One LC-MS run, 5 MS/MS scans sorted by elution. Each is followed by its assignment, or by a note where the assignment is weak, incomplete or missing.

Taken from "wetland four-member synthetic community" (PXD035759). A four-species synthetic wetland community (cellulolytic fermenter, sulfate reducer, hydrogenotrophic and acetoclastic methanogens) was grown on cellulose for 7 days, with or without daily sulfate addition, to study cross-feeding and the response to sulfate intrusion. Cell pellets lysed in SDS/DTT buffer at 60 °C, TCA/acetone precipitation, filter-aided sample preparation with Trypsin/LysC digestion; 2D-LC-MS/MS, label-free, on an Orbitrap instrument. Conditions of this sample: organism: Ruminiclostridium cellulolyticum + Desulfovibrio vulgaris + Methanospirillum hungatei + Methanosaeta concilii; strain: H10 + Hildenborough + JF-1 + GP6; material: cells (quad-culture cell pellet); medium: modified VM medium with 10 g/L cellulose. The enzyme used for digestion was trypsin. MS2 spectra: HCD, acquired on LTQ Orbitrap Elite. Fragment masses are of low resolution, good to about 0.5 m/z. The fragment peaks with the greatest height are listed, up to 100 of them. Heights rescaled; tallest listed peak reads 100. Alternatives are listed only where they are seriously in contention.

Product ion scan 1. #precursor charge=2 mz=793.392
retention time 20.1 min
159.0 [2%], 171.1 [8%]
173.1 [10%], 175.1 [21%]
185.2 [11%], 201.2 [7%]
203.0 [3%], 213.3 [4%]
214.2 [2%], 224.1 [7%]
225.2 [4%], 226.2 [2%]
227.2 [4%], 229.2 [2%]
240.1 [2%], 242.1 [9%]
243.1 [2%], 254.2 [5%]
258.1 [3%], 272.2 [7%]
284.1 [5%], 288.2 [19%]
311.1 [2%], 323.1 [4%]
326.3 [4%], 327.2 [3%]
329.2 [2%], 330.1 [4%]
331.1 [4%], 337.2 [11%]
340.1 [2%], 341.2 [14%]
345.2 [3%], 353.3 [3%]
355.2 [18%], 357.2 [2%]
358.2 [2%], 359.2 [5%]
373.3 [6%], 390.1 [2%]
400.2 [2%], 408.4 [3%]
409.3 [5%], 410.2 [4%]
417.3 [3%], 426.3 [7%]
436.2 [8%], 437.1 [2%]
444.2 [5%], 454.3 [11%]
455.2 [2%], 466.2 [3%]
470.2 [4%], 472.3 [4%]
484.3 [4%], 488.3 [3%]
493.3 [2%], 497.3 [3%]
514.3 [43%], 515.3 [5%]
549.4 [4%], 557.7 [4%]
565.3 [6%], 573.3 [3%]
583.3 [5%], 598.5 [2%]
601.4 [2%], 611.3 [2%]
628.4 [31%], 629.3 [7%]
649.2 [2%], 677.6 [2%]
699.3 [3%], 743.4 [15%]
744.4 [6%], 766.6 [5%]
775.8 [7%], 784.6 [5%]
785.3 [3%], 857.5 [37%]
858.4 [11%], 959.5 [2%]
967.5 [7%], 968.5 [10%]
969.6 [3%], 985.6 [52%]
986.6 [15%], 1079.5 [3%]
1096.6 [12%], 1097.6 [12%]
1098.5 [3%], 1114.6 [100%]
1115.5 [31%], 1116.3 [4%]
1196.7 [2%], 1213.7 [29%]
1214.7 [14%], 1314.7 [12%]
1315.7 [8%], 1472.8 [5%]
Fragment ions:
175.1,y1 +R
288.2,y2 +I
417.3,y3 +Q[Deamidated]
514.3,y4 +P
628.4,y5 +N
743.4,y6 +D
857.5,y7 +N
985.6,y8 +Q
493.3,y8²⁺
1114.6,y9 +E
1213.7,y10 +V
1314.7,y11 +T
1472.8,y13 +GT
272.2,b3 +IGT
373.3,b4 +T
472.3,b5 +V
601.4,b6 +E
400.2,y3-NH3
497.3,y4-NH3
611.3,y5-NH3
967.5,y8-H2O
968.5,y8-NH3
1096.6,y9-H2O
1097.6,y9-NH3
1196.7,y10-NH3
254.2,b3-H2O
355.2,b4-H2O
454.3,b5-H2O
583.3,b6-H2O
345.2,a4
444.2,a5
573.3,a6
455.2,b5-H2O 13C
515.3,y4 13C
629.3,y5 13C
744.4,y6 13C
858.4,y7 13C
969.6,y8-NH3 13C
986.6,y8 13C
1098.5,y9-NH3 13C
1115.5,y9 13C
1214.7,y10 13C
1315.7,y11 13C
Interpretation: IGTTVEQNDNPQ[Deamidated]IR
Probability: 0.98
PTMs: deamidation on Q12
Theoretical neutral mass: 1584.7744 Da

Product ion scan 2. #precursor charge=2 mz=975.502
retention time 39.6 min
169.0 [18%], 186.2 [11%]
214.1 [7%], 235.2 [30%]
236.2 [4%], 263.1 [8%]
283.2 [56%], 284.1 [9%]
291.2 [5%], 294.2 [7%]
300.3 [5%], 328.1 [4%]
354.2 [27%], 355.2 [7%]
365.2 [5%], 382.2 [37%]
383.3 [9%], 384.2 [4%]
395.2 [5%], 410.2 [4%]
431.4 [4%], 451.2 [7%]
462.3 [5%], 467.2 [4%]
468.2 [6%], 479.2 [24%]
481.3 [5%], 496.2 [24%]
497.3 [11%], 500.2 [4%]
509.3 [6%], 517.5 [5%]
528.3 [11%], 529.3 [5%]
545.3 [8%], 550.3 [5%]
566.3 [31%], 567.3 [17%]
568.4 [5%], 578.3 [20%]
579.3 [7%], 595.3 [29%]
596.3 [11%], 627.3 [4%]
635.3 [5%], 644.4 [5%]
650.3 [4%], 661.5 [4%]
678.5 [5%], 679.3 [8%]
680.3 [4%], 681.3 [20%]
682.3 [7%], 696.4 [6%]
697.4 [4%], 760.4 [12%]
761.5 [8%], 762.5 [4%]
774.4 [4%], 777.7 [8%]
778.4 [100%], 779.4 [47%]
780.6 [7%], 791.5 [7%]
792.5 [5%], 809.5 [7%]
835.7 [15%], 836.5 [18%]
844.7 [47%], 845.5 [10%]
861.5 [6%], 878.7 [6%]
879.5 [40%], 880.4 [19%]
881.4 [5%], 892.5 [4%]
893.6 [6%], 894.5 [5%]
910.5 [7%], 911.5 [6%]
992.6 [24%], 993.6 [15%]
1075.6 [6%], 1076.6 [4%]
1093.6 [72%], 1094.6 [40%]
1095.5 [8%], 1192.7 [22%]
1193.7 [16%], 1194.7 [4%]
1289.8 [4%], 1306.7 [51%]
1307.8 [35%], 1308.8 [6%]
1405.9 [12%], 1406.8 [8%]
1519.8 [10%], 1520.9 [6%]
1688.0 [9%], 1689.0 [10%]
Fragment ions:
294.2,y2 +FK
395.2,y3 +T
509.3,y4 +N
566.3,y5 +G
681.3,y6 +N[Deamidated]
778.4,y7 +P
879.5,y8 +T
992.6,y9 +L
1093.6,y10 +T
1192.7,y11 +V
1306.7,y12 +N
1405.9,y13 +V
1519.8,y14 +N
1688.0,y16 +PA
844.7,y16²⁺
263.1,b2 +YV
431.4,b4 +PA
545.3,b5 +N
644.4,b6 +V
861.5,y8-H2O
1075.6,y10-H2O
1289.8,y12-NH3
835.7,y16-H2O²⁺
528.3,b5-NH3
627.3,b6-NH3
235.2,a2
517.5,a5
760.4,y7-H2O or y14²⁺
529.3,b5-NH3 13C
682.3,y6 13C
779.4,y7 13C
880.4,y8 13C
993.6,y9 13C
1094.6,y10 13C
1193.7,y11 13C
1307.8,y12 13C
1406.8,y13 13C
1520.9,y14 13C
1689.0,y16 13C
Interpretation: YVPANVNVTLTPN[Deamidated]GNTFK
Probability: 0.80
Other candidates: YVPANVNVTLTPNGN[Deamidated]TFK (0.05)

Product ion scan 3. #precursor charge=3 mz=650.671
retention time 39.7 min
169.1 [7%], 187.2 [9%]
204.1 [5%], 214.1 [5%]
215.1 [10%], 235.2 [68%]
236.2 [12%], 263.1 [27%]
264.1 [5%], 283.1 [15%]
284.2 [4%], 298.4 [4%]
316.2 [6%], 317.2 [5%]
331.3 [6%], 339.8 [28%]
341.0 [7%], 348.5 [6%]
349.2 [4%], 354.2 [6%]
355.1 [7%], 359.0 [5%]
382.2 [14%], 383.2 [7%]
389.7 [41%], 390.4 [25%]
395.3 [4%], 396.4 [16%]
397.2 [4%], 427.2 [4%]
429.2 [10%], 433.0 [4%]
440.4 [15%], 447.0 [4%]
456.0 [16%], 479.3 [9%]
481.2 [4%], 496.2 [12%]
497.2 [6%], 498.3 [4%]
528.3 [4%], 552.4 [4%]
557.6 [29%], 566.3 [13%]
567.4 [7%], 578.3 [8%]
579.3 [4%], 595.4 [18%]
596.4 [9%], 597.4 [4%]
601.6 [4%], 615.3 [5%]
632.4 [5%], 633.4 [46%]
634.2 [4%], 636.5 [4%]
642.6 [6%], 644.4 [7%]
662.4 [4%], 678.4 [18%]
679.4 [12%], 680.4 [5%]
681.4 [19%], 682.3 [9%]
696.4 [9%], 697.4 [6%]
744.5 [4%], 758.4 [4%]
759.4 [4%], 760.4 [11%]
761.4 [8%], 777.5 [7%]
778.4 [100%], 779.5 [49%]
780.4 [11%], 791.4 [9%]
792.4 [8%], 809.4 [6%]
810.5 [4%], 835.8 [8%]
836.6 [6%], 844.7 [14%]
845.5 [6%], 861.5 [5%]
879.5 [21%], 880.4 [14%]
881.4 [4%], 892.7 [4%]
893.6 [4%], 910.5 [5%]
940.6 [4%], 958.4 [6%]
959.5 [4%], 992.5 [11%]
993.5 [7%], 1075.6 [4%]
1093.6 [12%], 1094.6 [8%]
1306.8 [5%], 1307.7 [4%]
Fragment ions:
395.3,y3 +TFK
566.3,y5 +GN
681.4,y6 +N[Deamidated]
778.4,y7 +P
389.7,y7²⁺
879.5,y8 +T
440.4,y8²⁺
992.5,y9 +L
1093.6,y10 +T
1306.8,y12 +NV
844.7,y16²⁺
263.1,b2 +YV
644.4,b6
758.4,b7 +N
861.5,y8-H2O
528.3,b5-NH3
235.2,a2
760.4,y14²⁺ or y7-H2O
567.4,y5 13C
682.3,y6 13C
779.5,y7 13C
880.4,y8 13C
993.5,y9 13C
1094.6,y10 13C
1307.7,y12 13C
Interpretation: YVPANVNVTLTPN[Deamidated]GNTFK
Probability: 0.75
Other candidates: YVPANVNVTLTPNGN[Deamidated]TFK (0.20)

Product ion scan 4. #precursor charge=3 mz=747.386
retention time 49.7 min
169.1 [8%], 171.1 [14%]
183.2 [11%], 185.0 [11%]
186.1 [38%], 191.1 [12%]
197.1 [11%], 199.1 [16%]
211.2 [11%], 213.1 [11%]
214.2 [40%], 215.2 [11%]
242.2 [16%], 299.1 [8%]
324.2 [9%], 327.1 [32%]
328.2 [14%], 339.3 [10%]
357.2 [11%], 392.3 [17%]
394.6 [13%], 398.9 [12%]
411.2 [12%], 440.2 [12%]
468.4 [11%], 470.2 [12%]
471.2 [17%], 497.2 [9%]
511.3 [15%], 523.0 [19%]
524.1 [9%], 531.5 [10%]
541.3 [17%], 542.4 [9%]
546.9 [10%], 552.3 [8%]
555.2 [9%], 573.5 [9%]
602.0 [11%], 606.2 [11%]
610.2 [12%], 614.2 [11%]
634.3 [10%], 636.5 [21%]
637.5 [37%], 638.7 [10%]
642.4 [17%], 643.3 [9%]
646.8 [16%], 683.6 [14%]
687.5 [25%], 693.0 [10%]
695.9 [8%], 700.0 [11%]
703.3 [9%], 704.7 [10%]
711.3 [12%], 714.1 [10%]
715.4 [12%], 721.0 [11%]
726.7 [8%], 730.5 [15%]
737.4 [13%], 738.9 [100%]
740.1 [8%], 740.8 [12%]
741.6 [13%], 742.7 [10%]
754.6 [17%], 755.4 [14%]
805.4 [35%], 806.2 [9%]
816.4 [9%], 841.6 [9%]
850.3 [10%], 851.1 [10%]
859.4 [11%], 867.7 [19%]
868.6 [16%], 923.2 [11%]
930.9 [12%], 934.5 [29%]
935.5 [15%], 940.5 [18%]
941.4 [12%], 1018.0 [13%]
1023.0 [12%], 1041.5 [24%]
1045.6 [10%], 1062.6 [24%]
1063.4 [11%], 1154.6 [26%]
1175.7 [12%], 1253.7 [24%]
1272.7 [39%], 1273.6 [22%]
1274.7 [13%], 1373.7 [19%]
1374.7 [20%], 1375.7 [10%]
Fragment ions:
392.3,y4
555.2,y5 +Y
642.4,y6 +S
805.4,y7 +Y
934.5,y8 +Q[Deamidated]
1062.6,y9 +Q
1175.7,y10 +I
1272.7,y11 +P
1373.7,y12 +T
687.5,y12²⁺
214.2,b2 +NV
327.1,b3 +L
552.3,b5-NH3
737.4,b7-NH3
186.1,a2 or y2-H2O
741.6,precursor-H2O³⁺
806.2,y7 13C
935.5,y8 13C
1063.4,y9 13C
1273.6,y11 13C
1374.7,y12 13C
Interpretation: NVLLENAITPIQQ[Deamidated]YSYTSGK
Probability: 0.95
PTMs: deamidation on Q13
Theoretical neutral mass: 2239.1372 Da

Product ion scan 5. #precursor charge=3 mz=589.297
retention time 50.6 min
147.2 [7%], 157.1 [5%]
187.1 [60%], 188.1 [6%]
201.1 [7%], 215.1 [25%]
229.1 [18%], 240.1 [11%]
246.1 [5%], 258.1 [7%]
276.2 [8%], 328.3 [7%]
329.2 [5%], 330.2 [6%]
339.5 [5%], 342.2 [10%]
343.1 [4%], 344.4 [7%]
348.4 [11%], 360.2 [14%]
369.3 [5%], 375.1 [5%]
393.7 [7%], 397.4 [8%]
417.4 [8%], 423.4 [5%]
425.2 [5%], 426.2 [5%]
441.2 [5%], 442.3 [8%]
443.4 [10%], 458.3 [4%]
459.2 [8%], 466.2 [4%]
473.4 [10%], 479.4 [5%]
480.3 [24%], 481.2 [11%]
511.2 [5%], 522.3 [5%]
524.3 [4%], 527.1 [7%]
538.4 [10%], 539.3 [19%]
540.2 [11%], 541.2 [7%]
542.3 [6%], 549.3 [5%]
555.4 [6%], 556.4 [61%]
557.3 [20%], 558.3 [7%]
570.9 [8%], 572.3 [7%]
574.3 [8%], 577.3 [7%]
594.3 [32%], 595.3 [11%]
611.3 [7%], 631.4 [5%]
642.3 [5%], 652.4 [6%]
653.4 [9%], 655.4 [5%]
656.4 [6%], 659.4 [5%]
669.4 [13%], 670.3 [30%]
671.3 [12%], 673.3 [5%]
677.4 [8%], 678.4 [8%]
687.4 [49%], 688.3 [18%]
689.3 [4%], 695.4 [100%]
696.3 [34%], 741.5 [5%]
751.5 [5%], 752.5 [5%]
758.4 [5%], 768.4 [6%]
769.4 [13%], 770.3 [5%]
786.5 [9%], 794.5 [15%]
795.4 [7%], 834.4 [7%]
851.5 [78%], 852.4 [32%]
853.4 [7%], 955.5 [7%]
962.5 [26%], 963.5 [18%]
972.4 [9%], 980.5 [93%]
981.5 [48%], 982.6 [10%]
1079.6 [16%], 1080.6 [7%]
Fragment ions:
147.2,y1 +K
276.2,y2 +Q[Deamidated]
423.4,y3 +F
480.3,y4 +G
594.3,y5 +N
695.4,y6 +T
348.4,y6²⁺
794.5,y7 +V
851.5,y8 +G
426.2,y8²⁺
980.5,y9 +E
1079.6,y10 +V
215.1,b2 +TL
328.3,b3 +I
442.3,b4 +N
556.4,b5 +N
687.4,b6 +M
786.5,b7 +V
458.3,b8²⁺ +E
972.4,b9 +G
577.3,y5-NH3
678.4,y6-NH3
962.5,y9-H2O
538.4,b5-H2O
539.3,b5-NH3
669.4,b6-H2O
670.3,b6-NH3
768.4,b7-H2O
769.4,b7-NH3
187.1,a2
557.3,b5 13C
595.3,y5 13C
671.3,b6-NH3 13C
688.3,b6 13C
696.3,y6 13C
770.3,b7-NH3 13C
795.4,y7 13C
852.4,y8 13C
963.5,y9-H2O 13C
981.5,y9 13C
1080.6,y10 13C
Interpretation: TLINNMVEGVTNGFQ[Deamidated]K
Probability: 0.98
PTMs: deamidation on Q15
Theoretical neutral mass: 1764.8716 Da